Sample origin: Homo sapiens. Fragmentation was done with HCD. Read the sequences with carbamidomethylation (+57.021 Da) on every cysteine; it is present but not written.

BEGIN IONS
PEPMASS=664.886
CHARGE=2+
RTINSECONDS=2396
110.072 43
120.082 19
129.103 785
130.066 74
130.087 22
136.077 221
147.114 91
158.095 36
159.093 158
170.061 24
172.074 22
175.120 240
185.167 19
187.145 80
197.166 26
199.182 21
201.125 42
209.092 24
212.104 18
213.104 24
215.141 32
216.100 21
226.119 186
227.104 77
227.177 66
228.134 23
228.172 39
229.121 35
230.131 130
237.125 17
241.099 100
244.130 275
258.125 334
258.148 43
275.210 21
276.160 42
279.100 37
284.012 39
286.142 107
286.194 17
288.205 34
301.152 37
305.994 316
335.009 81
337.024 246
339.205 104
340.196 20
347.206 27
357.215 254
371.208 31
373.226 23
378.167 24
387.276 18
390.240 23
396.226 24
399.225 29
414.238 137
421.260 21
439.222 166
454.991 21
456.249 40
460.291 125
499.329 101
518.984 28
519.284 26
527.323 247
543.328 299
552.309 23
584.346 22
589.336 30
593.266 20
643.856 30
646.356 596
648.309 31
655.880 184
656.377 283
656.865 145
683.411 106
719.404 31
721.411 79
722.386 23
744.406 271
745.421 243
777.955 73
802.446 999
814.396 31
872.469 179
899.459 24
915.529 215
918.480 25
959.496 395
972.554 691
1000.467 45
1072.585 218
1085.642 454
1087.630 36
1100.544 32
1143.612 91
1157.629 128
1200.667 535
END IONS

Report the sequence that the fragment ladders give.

From precursor m/z 664.886 and charge 2+, the neutral mass comes to 1327.757 Da.

y series from the C-terminal end, starting value H2O + H+ (19.018):
y1 175.120: +156.102 = R
y3 347.206: +172.086 = a gap that fits A + T (order open)
y4 460.291: +113.085 = L/I
y5 589.336: +129.045 = E
y6 646.356: +57.020 = G
y7 745.421: +99.065 = V
y8 802.446: +57.025 = G
y9 915.529: +113.083 = L/I
y10 972.554: +57.025 = G
y11 1085.642: +113.088 = L/I
y12 1200.667: +115.025 = D
MH+ exceeds the last y ion by 128.10, corresponding to K

b series, N-terminal end first, starting from the mass of a proton (1.007):
b2 244.130: +243.123 = a gap that fits D + K, or R + S (order open)
b3 357.215: +113.085 = L/I
b4 414.238: +57.023 = G
b5 527.323: +113.085 = L/I
b6 584.346: +57.023 = G
b7 683.411: +99.065 = V

From these steps alone: KDLGLGVGEL[172.086]R. Read L as L or I.

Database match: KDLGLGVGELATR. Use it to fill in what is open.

172.086 = AT (calculated 172.085)
Calculated mass 1327.746 Da; observed 1327.757 Da.

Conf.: very strong
Ion assignments:
158.095 → y(1)-NH3
175.120 → y(1)
201.125 → int(DL-CO)
226.119 → b(2)-H2O
227.104 → b(2)-NH3
228.134 → int(GLG)
229.121 → int(DL)
244.130 → b(2)
286.142 → int(DLG)
339.205 → b(3)-H2O
347.206 → y(3)
357.215 → b(3)
396.226 → b(4)-H2O
399.225 → int(DLGL)
414.238 → b(4)
460.291 → y(4)
499.329 → a(5)
527.323 → b(5)
543.328 → y(11)^2
584.346 → b(6)
589.336 → y(5)
646.356 → y(6)
655.880 → prec-H2O^2
656.377 → prec-NH3^2
683.411 → b(7)
745.421 → y(7)
802.446 → y(8)
915.529 → y(9)
972.554 → y(10)
1085.642 → y(11)
1200.667 → y(12)